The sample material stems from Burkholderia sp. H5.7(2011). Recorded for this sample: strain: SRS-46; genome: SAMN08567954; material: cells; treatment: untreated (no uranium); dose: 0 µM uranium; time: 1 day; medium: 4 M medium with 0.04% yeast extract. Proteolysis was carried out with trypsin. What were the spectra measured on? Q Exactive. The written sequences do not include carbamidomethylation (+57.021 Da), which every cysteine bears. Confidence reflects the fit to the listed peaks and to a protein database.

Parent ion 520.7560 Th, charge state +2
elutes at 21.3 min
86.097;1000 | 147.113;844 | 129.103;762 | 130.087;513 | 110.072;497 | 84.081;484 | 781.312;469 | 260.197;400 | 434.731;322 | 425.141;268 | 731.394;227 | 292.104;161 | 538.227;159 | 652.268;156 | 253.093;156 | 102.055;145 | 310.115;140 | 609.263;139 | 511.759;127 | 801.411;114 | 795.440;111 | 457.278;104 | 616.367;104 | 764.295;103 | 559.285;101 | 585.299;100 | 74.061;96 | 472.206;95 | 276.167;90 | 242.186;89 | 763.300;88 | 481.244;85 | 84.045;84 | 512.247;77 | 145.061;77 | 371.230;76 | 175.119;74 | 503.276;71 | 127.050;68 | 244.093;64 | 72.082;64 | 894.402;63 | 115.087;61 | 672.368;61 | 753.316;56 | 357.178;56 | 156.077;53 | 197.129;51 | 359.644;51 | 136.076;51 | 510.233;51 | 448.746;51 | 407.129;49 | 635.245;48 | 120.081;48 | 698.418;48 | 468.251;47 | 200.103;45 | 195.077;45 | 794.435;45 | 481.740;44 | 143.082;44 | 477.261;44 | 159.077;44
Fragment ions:
ion	m/z
y1 +K	147.113
y2 +I	260.197
y5 +LNE	616.367
y6 +D	731.394
y7++ +H	434.731
b3 +GDH	310.115
b4 +D	425.141
b5 +L	538.227
b6 +N	652.268
b7 +E	781.312
b8 +I	894.402
y1-H2O	129.103
y1-NH3	130.087
y2-H2O	242.186
y3-H2O	371.230
b3-H2O	292.104
b4-H2O	407.129
b6-NH3	635.245
b7-H2O	763.300
a2	145.061
a5	510.233
a7	753.316
internal NE	244.093
internal DH	253.093
internal LNE	357.178
internal DLNE	472.206
immonium E-H2O	84.045
immonium K-NH3	84.081
immonium L/I	86.097
immonium E	102.055
immonium H	110.072
Possible peptides:
- GDHDLNEIK (confidence 0.99)
PTMs: none
Monoisotopic mass: 1039.4934 Da
Precursor mass error: +3.8 ppm
Intensity explained: 77%
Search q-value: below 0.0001
Precursor neutral mass: 1039.497 Da